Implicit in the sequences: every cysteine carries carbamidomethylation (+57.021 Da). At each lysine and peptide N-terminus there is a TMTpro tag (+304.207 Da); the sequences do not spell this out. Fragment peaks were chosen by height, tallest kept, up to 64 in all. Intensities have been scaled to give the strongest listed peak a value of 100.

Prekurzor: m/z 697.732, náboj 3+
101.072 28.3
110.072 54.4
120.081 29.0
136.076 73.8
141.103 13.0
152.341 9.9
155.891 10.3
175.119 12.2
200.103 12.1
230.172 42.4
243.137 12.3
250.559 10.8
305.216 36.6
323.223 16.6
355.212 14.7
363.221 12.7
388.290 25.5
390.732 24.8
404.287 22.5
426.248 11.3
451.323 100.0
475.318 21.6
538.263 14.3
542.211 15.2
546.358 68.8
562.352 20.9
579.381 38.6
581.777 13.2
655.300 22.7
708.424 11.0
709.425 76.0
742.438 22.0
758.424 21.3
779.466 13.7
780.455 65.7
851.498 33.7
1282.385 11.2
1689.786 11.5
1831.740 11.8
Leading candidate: VAAYAAQLEQYQK
Confidence: 99%
PTMs: only the fixed ones
Molecular formula: C83[13C]14H153N19[15N]4O27
Monoisotopic mass: 2090.1657 Da
Intensity explained: 59%
Cleavages seen: 9 of 12
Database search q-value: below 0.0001
Protein match: Beta-soluble NSF attachment protein (Napb, P28663)
Organism: Mus musculus
Observed mass: 2090.174 Da
Residues whose order the peaks leave open: Q7-Q10
Assignments:
101.072: immonium Q
136.076: immonium Y
200.103: int AQ
243.137: int LE
305.216: whole tag
404.287: b1+
451.323: y1+
475.318: b2+
546.358: b3+
562.352: y2-NH3+
579.381: y2+
709.425: b4+
742.438: y3+
780.455: b5+
851.498: b6+

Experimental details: The biological material was derived from Mus musculus. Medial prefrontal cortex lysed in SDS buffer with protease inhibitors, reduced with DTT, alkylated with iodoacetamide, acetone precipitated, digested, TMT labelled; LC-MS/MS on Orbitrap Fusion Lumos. Conditions of this sample: material: medial prefrontal cortex. Protease for the digest: trypsin. Which instrument? Orbitrap Fusion Lumos.